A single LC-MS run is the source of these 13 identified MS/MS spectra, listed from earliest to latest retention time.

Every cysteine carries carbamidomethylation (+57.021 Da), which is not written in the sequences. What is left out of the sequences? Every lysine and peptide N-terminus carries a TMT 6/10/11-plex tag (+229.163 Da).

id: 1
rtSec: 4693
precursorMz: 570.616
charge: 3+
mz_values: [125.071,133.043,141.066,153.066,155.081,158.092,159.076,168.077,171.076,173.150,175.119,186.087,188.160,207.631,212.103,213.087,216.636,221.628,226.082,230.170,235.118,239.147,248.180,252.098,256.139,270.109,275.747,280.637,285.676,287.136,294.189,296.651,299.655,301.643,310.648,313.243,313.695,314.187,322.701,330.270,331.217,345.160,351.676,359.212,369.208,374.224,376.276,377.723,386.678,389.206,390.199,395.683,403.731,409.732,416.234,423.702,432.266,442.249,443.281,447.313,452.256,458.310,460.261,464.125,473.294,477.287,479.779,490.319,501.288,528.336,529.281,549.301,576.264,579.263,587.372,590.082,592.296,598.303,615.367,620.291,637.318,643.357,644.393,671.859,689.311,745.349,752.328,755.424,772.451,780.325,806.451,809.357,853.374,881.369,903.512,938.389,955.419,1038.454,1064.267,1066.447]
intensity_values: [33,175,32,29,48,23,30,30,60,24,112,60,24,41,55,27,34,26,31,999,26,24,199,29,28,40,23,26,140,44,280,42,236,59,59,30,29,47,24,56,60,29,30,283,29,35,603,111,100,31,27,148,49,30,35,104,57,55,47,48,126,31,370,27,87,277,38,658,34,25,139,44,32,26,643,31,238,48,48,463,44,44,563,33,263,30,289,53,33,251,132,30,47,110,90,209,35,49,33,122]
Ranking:
- ETCCTGQGPNK (prob. 99%)
Modified residues: only the fixed ones
Formula: C63[13C]8H118N18[15N]2O24S2
Backbone bonds with an ion: 10 of 10
Assignments:
cleaved tag: 230.170
y2: 490.319
y3: 587.372
y1: 376.276
y4: 644.393
b3: 620.291
b2: 460.261
a4: 752.328
b1: 359.212
y3(2+): 294.189
b4: 780.325
a3: 592.296
b6: 938.389
imm C(cam): 133.043
y3-17(2+): 285.676
b7: 1066.447
b5: 881.369
y2-17: 473.294
a1: 331.217
int(GQ): 186.087
a2: 432.266
int(PN): 212.103
b2-18: 442.249
y5-17: 755.424
a7: 1038.454
int(GP): 155.081
y4-17(2+): 314.187
a5: 853.374
int(TGQ): 287.136
y5: 772.451
int(TG-18): 141.066
int(TG): 159.076
y4(2+): 322.701
int(GQ-28): 158.092

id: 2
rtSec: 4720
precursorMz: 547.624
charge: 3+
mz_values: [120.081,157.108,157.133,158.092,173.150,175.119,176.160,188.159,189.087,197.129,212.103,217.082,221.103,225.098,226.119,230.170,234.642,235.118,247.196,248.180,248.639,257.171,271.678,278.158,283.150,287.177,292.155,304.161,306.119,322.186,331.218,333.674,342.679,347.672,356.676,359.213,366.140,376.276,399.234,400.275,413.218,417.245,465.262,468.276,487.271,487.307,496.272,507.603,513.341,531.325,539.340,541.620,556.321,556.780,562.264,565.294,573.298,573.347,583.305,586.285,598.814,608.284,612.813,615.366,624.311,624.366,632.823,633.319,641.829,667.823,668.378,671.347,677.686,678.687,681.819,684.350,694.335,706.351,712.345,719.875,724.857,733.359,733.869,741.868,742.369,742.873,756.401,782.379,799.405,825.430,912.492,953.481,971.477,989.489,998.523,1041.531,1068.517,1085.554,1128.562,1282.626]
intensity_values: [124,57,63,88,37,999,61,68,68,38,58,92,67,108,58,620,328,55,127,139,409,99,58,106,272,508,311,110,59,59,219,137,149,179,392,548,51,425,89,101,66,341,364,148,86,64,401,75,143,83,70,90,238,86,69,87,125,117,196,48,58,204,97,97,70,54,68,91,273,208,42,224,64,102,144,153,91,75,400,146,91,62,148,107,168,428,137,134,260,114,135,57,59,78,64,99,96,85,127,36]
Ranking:
- EHSELQDRLER (prob. 99%)
Modified residues: only the fixed ones
Formula: C65[13C]4H114N21[15N]O24
Backbone bonds with an ion: 10 of 10
Assignments:
y1: 175.119
cleaved tag: 230.170
b1: 359.213
y4(2+): 287.177
b2(2+): 248.639
b2: 496.272
b4: 712.345
b4(2+): 356.676
y7(2+): 465.262
y3: 417.245
b3(2+): 292.155
y10(2+): 641.829
b3-18(2+): 283.150
y6-17: 799.405
y4-17: 556.321
y5-17: 671.347
a1: 331.218
b3: 583.305
b4-18(2+): 347.672
a4: 684.350
b10(2+): 733.869
a2: 468.276
y7-17: 912.492
y9-17: 1128.562
y9(2+): 573.298
y4: 573.347
b5: 825.430
y2: 304.161
int(HS): 225.098
y8-17: 1041.531
b8(2+): 612.813
b7: 1068.517
int(SE): 217.082
y10-17(2+): 633.319
b4-18: 694.335
parent-18(3+): 541.620
y3-18: 399.234
y1-17: 158.092
b3-18: 565.294
y10-18(2+): 632.823
int(SE-28): 189.087
b5(2+): 413.218
y1-18: 157.108
b6: 953.481

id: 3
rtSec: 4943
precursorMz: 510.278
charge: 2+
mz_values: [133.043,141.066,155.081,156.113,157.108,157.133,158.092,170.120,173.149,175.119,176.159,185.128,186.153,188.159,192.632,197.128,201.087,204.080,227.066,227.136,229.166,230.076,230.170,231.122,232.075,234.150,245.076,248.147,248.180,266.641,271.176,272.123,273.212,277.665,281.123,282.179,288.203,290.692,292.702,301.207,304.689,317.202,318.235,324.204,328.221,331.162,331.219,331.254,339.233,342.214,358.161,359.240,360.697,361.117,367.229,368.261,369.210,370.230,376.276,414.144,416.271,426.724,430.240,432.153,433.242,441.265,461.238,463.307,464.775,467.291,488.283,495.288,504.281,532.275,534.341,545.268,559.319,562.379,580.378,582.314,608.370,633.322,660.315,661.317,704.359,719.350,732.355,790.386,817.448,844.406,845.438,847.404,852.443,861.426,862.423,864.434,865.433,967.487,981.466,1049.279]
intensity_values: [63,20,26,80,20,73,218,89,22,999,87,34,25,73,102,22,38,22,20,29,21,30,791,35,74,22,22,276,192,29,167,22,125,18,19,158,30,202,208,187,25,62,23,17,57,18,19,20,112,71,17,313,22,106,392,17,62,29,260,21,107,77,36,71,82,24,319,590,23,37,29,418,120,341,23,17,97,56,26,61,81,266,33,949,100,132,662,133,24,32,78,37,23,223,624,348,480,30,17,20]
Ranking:
- ACAEALR (prob. 99%)
Modified residues: only the fixed ones
Formula: C39[13C]4H75N12[15N]O13S
Backbone bonds with an ion: 6 of 6
Assignments:
y1: 175.119
b4: 661.317
cleaved tag: 230.170
b5: 732.355
b3: 532.275
b2: 461.238
y3: 359.240
a4: 633.322
y1-17: 158.092
b1: 301.207
y2-17: 271.176
y6: 719.350
a1: 273.212
a3: 504.281
int(CAE): 361.117
a5: 704.359
y5: 559.319
a2: 433.242
b6: 845.438
int(CAEA): 432.153
y3-17: 342.214
imm C(cam): 133.043
y2: 288.203
y4: 488.283
a6: 817.448
int(AEA): 272.123
y1-18: 157.108

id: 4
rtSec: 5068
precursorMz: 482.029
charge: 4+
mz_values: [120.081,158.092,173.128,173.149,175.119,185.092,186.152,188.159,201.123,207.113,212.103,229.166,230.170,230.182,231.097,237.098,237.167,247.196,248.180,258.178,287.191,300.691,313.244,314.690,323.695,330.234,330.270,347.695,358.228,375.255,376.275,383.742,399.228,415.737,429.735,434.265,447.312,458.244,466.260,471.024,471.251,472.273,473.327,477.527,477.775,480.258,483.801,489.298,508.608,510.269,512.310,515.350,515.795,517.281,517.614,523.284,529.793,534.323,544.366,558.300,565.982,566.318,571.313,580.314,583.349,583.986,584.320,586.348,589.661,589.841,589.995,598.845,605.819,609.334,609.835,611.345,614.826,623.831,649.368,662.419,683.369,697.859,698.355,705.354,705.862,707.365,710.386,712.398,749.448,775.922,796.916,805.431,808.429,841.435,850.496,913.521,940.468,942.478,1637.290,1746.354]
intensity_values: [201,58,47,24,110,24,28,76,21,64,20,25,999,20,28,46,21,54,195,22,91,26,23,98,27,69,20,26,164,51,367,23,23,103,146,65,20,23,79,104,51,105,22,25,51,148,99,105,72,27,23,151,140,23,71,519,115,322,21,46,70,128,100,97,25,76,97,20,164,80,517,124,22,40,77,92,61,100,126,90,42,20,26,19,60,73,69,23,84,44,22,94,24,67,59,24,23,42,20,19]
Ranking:
- GANRTETVTSFRK (prob. 99%)
Modified residues: only the fixed ones
Formula: C77[13C]8H143N23[15N]2O25
Backbone bonds with an ion: 11 of 12
Assignments:
cleaved tag: 230.170
y1: 376.275
y7(2+): 534.323
imm F: 120.081
b2: 358.228
y2-17: 515.350
b7(2+): 480.258
b6(2+): 429.735
y9(2+): 649.368
y8(2+): 598.845
b8(2+): 529.793
b3: 472.273
b9-18(2+): 571.313
b10(2+): 623.831
y6(2+): 483.801
b4(2+): 314.690
b9(2+): 580.314
b4-17: 611.345
b1: 287.191
y3-17: 662.419
y4-17: 749.448
y8-18(2+): 589.841
a2: 330.234
b6-17: 841.435
y5(2+): 434.265
b10-18(2+): 614.826
y5-17: 850.496
b7-18(2+): 471.251
parent-17(4+): 477.775
int(TV-28): 173.128
y11-17(2+): 775.922
b7-17: 942.478
int(TE): 231.097
parent-18(4+): 477.527
y4(2+): 383.742
b12(3+): 517.281
b5-17: 712.398
y2-17(2+): 258.178
int(TV): 201.123

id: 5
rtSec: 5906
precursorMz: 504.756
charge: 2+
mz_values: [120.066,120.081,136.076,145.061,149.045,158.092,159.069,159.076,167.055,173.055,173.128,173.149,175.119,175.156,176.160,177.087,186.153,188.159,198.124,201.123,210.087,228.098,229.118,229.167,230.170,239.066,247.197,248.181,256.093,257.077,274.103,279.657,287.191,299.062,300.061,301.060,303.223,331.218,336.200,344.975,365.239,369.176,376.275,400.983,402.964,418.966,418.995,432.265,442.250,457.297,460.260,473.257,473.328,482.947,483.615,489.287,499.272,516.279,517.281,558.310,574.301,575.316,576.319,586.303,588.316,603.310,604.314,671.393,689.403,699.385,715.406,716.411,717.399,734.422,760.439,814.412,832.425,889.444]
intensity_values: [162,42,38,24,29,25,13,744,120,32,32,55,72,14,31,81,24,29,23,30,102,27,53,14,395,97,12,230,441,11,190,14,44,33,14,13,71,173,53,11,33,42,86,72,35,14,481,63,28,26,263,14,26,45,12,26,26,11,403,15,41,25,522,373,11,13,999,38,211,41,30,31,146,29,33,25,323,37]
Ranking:
- TEGSLDGT (prob. 99%)
Modified residues: only the fixed ones
Formula: C38[13C]4H70N9[15N]O18
Backbone bonds with an ion: 7 of 7
Assignments:
b4: 604.314
y2-18: 159.076
a4: 576.319
b3: 517.281
cleaved tag: 230.170
b4-18: 586.303
b6: 832.425
b2: 460.260
a5: 689.403
y3-18: 274.103
b1: 331.218
y1: 120.066
b5: 717.399
y2: 177.087
a1: 303.223
a2: 432.265
int(LD): 229.118
b5-18: 699.385
b7: 889.444
int(DG): 173.055
int(SL-28): 173.128
int(SL): 201.123
b2-18: 442.250
a3: 489.287
b3-18: 499.272
b6-18: 814.412
int(GS): 145.061

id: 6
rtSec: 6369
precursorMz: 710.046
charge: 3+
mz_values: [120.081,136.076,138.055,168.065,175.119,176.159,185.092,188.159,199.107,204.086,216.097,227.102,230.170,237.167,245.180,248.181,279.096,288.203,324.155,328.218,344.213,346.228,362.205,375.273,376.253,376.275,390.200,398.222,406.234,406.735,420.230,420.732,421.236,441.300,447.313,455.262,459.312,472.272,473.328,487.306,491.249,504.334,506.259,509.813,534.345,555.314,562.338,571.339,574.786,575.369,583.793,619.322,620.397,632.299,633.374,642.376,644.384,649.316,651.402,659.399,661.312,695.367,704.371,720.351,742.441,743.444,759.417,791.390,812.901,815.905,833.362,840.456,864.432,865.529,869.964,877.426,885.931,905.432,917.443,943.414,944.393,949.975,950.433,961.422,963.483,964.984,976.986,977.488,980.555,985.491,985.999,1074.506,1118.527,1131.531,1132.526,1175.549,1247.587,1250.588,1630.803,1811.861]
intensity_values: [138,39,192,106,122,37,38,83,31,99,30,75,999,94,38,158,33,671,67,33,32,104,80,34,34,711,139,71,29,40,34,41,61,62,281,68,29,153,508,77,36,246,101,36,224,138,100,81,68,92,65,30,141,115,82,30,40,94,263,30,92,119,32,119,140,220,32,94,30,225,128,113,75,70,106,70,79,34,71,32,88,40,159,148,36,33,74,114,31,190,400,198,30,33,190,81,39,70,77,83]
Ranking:
- CTGTAANSRDTIFQK (prob. 99%)
Modified residues: only the fixed ones
Formula: C84[13C]8H152N24[15N]2O29S
Backbone bonds with an ion: 11 of 14
Assignments:
cleaved tag: 230.170
y1: 376.275
y3: 651.402
y2: 504.334
b1: 390.200
imm F: 120.081
b5: 720.351
b10(2+): 632.299
y14(2+): 869.964
b6: 791.390
b4: 649.316
a1: 362.205
y2-17: 487.306
y5: 865.529
b9(2+): 574.786
b2: 491.249
b7: 905.432
b9-17: 1131.531
parent-17(3+): 704.371
y6: 980.555
b13(2+): 812.901

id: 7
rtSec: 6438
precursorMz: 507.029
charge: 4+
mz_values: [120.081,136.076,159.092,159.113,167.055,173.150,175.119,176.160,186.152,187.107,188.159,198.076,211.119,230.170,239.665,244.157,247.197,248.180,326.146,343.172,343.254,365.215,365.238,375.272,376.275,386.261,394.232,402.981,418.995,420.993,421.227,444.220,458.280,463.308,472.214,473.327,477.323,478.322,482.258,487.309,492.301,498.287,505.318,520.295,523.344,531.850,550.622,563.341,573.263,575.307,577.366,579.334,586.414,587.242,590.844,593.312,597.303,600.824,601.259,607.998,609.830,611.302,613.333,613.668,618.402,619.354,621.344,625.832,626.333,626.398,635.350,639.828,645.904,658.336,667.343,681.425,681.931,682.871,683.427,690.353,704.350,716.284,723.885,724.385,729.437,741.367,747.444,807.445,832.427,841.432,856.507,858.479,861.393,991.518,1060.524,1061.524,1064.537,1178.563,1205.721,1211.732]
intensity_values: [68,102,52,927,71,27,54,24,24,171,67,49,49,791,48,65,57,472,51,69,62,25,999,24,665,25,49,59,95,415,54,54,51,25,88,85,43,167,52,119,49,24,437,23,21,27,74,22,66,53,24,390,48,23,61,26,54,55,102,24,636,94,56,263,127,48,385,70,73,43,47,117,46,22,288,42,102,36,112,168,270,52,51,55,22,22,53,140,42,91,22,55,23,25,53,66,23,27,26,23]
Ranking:
- SVYIDARDEELEK (prob. 99%)
Modified residues: only the fixed ones
Formula: C83[13C]8H147N19[15N]2O30
Backbone bonds with an ion: 9 of 12
Assignments:
cleaved tag: 230.170
y1: 376.275
y8(2+): 609.830
y2: 505.318
b3: 579.334
y9(2+): 667.343
b10(2+): 704.350
b5: 807.445
y3: 618.402
y2-18: 487.309
b9(2+): 639.828
imm Y: 136.076
int(ARDE): 472.214
int(DAR): 343.172
y2-18(2+): 244.157
y5-18: 858.479
y8-18(2+): 600.824
y10(2+) 13C: 724.385
b8(2+): 575.307
y4: 747.444
y10(2+): 723.885
y6: 991.518
y4-18: 729.437
y9-18(2+): 658.336

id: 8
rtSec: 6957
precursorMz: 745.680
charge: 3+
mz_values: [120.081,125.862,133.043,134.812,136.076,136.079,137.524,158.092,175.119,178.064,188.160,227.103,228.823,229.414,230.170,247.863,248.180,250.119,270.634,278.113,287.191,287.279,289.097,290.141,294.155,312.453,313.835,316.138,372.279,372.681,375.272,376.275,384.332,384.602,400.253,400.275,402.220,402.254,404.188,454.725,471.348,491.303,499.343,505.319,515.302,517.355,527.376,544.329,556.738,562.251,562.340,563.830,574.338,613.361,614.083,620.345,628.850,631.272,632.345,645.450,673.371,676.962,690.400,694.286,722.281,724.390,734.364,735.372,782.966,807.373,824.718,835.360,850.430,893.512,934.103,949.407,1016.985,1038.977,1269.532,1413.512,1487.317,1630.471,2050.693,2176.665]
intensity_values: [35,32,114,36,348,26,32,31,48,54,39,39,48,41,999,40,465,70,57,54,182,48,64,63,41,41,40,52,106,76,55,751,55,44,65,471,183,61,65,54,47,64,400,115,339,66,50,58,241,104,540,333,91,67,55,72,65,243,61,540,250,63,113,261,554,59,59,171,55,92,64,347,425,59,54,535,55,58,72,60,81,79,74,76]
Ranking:
- GDCCINYSSVCQGEK (prob. 99%)
Modified residues: only the fixed ones
Formula: C85[13C]8H149N23[15N]2O32S3
Backbone bonds with an ion: 11 of 14
Assignments:
cleaved tag: 230.170
y1: 376.275
b4: 722.281
y3: 562.340
b6: 949.407
y5: 850.430
imm Y: 136.076
b5: 835.360
a4: 694.286
y4-17: 673.371
b2: 402.220
b1: 287.191
y2: 505.319
imm C(cam): 133.043
y4: 690.400
b3: 562.251
a5: 807.373
y3-18: 544.329

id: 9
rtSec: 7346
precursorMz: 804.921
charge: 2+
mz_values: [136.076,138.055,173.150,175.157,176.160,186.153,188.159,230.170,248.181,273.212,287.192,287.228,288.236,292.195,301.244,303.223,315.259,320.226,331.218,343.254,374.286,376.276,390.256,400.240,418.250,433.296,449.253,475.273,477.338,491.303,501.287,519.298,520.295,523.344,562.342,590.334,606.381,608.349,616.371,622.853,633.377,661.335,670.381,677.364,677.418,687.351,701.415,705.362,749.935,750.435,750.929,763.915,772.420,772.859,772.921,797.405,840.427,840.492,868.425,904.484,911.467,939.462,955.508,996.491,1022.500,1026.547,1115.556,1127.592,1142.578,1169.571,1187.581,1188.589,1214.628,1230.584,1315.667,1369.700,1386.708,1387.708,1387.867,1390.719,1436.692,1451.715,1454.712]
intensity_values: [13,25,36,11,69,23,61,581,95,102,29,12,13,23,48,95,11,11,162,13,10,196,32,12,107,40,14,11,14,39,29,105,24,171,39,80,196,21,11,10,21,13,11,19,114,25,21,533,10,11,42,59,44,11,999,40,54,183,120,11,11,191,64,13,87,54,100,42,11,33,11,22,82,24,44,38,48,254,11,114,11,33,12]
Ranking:
- TSTADYAM(ox)FK (prob. 99%)
Modified residues: oxidation on M8
Formula: C66[13C]8H115N13[15N]2O22S
Backbone bonds with an ion: 9 of 9
Assignments:
parent-64(2+): 772.921
cleaved tag: 230.170
b5: 705.362
y3-64: 606.381
y1: 376.276
b7: 939.462
y2: 523.344
b1: 331.218
b6: 868.425
y4-64: 677.418
b2: 418.250
b3: 519.298
a1: 303.223
b8-64: 1022.500
y9-64: 1214.628
b4: 590.334
y6-64: 955.508
a6: 840.427
y7-64: 1026.547
y8-64: 1127.592
a3: 491.303
a4: 562.342
b9-64: 1169.571
a2: 390.256
b3-18: 501.287
b5-18: 687.351
a5: 677.364
imm Y: 136.076
b2-18: 400.240
a7: 911.467
y5: 904.484
y3: 670.381

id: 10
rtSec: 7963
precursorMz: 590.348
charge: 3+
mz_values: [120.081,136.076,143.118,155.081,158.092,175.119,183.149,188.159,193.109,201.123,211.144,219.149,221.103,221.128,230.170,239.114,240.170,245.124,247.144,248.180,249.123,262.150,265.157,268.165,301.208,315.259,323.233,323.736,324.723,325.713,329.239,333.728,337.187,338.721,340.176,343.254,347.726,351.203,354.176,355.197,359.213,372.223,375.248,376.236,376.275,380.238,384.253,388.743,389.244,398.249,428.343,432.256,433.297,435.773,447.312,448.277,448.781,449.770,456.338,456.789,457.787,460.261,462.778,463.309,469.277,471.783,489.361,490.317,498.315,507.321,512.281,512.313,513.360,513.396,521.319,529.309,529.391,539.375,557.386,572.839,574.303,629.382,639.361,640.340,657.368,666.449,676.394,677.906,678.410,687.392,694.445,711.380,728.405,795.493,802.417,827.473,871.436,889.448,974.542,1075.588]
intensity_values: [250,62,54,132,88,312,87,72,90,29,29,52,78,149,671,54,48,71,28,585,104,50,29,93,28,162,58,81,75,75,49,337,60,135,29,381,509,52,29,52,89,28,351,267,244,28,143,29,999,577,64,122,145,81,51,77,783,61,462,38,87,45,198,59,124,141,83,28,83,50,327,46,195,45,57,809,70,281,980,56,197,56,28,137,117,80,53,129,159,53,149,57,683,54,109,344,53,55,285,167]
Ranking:
- LLTHTFVAQPGLSR (prob. 99%)
Modified residues: only the fixed ones
Formula: C78[13C]4H134N21[15N]O21
Backbone bonds with an ion: 12 of 13
Assignments:
b5-18(2+): 389.244
b3: 557.386
y5: 529.309
y7: 728.405
cleaved tag: 230.170
b5(2+): 398.249
b4(2+): 347.726
b2: 456.338
b1: 343.254
y8: 827.473
y5-17: 512.281
y1: 175.119
y9: 974.542
b3-18: 539.375
imm F: 120.081
b6-18(2+): 462.778
y10: 1075.588
a1: 315.259
int(TF-28): 221.128
b4: 694.445
b6(2+): 471.783
y6-17: 640.340
b4-18(2+): 338.721
int(PG): 155.081
y4: 432.256
y6: 657.368
int(TF): 249.123
int(PGL): 268.165
y1-17: 158.092
a4: 666.449
int(TH-18): 221.103
y2-17: 245.124
a3: 529.391
a2: 428.343
y7-17: 711.380
b7(2+): 521.319
b5: 795.493
int(TH): 239.114
int(FV-28): 219.149
int(PGLS): 355.197
y2: 262.150
b7-18(2+): 512.313
int(LS): 201.123
y5(2+): 265.157
int(AQPG): 354.176
int(FV): 247.144
y6-18: 639.361

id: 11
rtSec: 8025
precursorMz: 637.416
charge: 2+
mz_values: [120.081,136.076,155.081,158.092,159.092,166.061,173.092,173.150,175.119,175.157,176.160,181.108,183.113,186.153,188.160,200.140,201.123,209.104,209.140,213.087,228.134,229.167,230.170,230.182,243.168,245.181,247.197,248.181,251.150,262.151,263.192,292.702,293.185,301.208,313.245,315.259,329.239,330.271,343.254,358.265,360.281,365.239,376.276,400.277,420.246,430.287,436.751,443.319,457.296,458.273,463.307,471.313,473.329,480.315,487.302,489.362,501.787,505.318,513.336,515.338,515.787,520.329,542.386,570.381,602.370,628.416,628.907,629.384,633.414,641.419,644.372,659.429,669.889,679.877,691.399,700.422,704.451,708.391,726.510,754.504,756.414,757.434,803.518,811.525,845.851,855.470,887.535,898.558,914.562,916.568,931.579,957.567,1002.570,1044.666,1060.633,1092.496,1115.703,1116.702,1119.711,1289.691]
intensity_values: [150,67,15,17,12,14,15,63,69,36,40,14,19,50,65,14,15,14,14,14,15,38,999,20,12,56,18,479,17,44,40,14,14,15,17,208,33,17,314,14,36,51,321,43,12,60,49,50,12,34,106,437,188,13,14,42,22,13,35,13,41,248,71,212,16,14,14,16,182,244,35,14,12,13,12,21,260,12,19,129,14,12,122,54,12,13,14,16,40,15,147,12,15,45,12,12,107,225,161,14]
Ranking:
- LQVALGSK (prob. 99%)
Modified residues: only the fixed ones
Formula: C52[13C]8H106N12[15N]2O15
Backbone bonds with an ion: 7 of 7
Assignments:
cleaved tag: 230.170
b2: 471.313
y1: 376.276
b1: 343.254
y5: 704.451
y3: 520.329
b4: 641.419
b3: 570.381
a1: 315.259
y4: 633.414
y7: 931.579
b5: 754.504
y6: 803.518
y2: 463.307
a3: 542.386
b6: 811.525
a2: 443.319
a5: 726.510
b7: 898.558
int(QV): 228.134
parent-17(2+): 628.907
int(QV-28): 200.140
parent-18(2+): 628.416
y1-18: 358.265

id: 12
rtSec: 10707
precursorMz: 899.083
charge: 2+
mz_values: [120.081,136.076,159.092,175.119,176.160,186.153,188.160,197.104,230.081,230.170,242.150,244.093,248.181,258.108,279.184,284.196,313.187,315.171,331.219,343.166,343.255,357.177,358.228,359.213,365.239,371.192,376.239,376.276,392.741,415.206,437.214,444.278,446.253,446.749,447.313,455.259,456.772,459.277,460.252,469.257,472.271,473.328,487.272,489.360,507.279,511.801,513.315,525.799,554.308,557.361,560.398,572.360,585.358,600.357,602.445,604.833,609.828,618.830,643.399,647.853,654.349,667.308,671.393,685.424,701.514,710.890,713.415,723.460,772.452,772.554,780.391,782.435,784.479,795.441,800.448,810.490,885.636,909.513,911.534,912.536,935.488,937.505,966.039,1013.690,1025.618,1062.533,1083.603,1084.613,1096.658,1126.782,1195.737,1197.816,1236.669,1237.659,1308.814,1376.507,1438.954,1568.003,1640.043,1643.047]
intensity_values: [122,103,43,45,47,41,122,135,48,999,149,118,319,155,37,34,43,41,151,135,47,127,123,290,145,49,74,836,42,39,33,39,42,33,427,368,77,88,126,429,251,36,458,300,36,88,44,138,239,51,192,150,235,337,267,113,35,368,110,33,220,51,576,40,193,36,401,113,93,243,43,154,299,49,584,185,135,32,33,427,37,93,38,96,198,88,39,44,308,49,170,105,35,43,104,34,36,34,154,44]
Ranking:
- EQLALQLAVLLK (prob. 99%)
Modified residues: only the fixed ones
Formula: C78[13C]8H151N17[15N]2O21
Backbone bonds with an ion: 11 of 11
Assignments:
cleaved tag: 230.170
y1: 376.276
b4: 671.393
b2: 487.272
b2-18: 469.257
b6: 912.536
b3: 600.357
b8: 1096.658
y2: 489.360
b5: 784.479
b1: 359.213
y3: 602.445
y5: 772.554
b7: 1025.618
y4: 701.514
b9: 1195.737
a1: 331.219
a3: 572.360
int(QL): 242.150
y6: 885.636
a4: 643.399
y9: 1197.816
b10: 1308.814
y7: 1013.690
a2: 459.277
y8: 1126.782
int(QLA): 313.187
y11: 1438.954
int(LAV): 284.196

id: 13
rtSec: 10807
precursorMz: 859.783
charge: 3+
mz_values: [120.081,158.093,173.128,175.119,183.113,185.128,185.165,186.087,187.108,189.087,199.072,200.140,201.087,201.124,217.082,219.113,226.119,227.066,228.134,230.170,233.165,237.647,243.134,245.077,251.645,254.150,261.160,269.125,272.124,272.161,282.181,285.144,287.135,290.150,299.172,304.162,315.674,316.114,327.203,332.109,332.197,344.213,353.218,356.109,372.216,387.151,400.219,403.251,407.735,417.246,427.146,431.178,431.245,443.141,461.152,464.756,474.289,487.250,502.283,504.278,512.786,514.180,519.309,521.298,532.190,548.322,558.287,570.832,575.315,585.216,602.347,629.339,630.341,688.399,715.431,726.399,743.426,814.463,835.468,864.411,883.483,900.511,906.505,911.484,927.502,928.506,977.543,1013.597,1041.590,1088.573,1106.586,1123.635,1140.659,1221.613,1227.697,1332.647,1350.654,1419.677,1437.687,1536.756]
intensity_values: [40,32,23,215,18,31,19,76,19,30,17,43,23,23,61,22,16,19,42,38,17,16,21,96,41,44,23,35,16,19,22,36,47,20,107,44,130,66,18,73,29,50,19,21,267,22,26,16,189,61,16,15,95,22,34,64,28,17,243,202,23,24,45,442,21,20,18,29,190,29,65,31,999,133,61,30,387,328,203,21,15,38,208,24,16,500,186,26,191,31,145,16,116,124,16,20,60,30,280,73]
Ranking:
- NSAQIANLVSEDEAAFLASLER (prob. 99%)
Modified residues: only the fixed ones
Formula: C108[13C]4H182N29[15N]O39
Backbone bonds with an ion: 21 of 21
Assignments:
b4: 630.341
b7: 928.506
b5: 743.426
b6: 814.463
y13: 1437.687
b3: 502.283
y1: 175.119
y8: 906.505
y7: 835.468
y4: 504.278
b8: 1041.590
y5: 575.315
y9: 977.543
y10: 1106.586
y6: 688.399
y11: 1221.613
b9: 1140.659
int(IAN): 299.172
int(ED): 245.077
b2: 431.245
int(AN): 186.087
y14: 1536.756
int(SED): 332.109
int(DEA): 316.114
a4: 602.347
a5: 715.431
int(SE): 217.082
y3: 417.246
y12: 1350.654
b1: 344.213
y2-17: 287.135
y2: 304.162
int(LAS-18): 254.150
int(NL-28): 200.140
int(NL): 228.134
imm F: 120.081
a7: 900.511
cleaved tag: 230.170
int(SEDE): 461.152
y1-17: 158.093
y10-18: 1088.573
int(IA): 185.128
b5-17: 726.399
int(SE-28): 189.087
y13-18: 1419.677
int(AFL): 332.197
a3: 474.289
y3-17: 400.219
a8: 1013.597
b7-17: 911.484
int(FL): 261.160
int(SL): 201.124
int(SL-28): 173.128
int(EA): 201.087
int(AF): 219.113
int(DEAA): 387.151
int(LE): 243.134
int(AAF): 290.150
y12-18: 1332.647
int(VS): 187.108
int(LAS): 272.161
int(ED-18): 227.066
y5-17: 558.287
int(SL-18): 183.113
int(NLV): 327.203
int(SE-18): 199.072
int(FL-28): 233.165
y4-17: 487.250
int(EAA): 272.124
b10: 1227.697
a2: 403.251
b9-17: 1123.635
int(VSED): 431.178

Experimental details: Derived from Homo sapiens. Sample details: material: lung tissue; clinical group: never-smoker lung adenocarcinoma without EGFR or ALK alteration; extract: tryptic peptides, high-pH reversed-phase fraction, global proteome; fraction: 2. The peptides result from digestion with trypsin. Fragmentation by HCD; spectra measured on Q Exactive.